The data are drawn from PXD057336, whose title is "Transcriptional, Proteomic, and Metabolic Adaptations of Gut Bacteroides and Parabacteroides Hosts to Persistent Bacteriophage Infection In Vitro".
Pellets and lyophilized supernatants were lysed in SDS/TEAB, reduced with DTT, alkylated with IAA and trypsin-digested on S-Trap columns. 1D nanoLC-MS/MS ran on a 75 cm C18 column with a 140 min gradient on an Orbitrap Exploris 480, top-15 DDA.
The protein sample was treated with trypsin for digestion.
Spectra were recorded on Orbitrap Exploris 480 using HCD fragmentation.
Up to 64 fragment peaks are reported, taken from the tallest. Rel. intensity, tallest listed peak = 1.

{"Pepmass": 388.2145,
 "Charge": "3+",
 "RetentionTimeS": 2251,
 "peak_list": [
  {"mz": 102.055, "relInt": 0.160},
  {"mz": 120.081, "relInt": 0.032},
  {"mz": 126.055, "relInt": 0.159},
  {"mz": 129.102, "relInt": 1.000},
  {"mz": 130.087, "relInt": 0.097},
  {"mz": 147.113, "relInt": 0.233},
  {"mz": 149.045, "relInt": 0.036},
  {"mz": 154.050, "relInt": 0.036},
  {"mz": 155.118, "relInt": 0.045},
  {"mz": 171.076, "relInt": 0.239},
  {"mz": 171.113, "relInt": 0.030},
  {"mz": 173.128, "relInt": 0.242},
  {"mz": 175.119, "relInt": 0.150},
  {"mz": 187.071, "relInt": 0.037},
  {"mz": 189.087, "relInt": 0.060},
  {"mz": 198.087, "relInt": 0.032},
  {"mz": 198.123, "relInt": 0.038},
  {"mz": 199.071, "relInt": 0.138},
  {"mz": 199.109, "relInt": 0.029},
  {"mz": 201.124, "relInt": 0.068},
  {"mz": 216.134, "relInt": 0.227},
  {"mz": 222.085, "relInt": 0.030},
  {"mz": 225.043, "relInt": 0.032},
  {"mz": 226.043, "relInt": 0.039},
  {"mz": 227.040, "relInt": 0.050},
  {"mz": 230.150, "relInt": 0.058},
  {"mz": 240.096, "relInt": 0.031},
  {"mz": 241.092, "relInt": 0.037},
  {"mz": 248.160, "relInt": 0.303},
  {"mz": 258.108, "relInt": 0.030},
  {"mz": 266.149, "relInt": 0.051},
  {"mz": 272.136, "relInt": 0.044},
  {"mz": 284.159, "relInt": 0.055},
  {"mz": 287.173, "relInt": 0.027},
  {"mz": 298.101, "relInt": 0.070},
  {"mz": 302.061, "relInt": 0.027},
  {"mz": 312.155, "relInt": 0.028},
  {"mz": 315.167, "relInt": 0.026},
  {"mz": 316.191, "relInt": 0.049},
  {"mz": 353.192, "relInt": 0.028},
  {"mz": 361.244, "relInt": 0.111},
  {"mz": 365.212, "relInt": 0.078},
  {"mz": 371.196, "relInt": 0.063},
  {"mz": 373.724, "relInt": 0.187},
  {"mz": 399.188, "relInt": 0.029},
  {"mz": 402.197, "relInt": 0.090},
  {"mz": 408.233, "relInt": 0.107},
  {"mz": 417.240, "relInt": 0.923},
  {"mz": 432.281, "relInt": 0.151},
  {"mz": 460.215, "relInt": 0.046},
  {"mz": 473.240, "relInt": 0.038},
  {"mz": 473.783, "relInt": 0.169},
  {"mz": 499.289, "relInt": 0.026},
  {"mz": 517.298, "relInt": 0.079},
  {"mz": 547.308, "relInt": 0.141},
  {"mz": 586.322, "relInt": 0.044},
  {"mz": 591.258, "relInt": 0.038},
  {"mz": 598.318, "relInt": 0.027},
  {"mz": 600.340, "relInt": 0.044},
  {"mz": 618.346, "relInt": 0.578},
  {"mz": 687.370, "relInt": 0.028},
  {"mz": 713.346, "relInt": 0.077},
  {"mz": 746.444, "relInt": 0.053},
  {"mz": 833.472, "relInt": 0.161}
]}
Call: ESISKADALTK
Certainty: confident, 99%
Modifications: none
Precursor mass error: -2.1 ppm
Residues whose order the peaks leave open: none
Annotation: 147.113: y1; 248.160: y2; 361.244: y3; 432.281: y4; 547.308: y5; 618.346: y6; 746.444: y7; 373.724: y7 2+; 833.472: y8; 417.240: y8 2+; 473.783: y9 2+; 316.191: y9 3+; 517.298: y10 2+; 129.102: y1-H2O; 130.087: y1-NH3; 230.150: y2-H2O; 600.340: y6-H2O; 365.212: y7-NH3 2+; 408.233: y8-H2O 2+; 199.071: b2-H2O; 312.155: b3-H2O; 399.188: b4-H2O; 598.318: b6-H2O; 713.346: b7-H2O; 102.055: a1; 189.087: a2; 173.128: internal-SI-CO; 187.071: internal-AD; 198.123: internal-SK-H2O; 201.124: internal-SI; 216.134: internal-SK; 258.108: internal-ADA; 287.173: internal-SKA; 315.167: internal-KAD; 402.197: internal-SKAD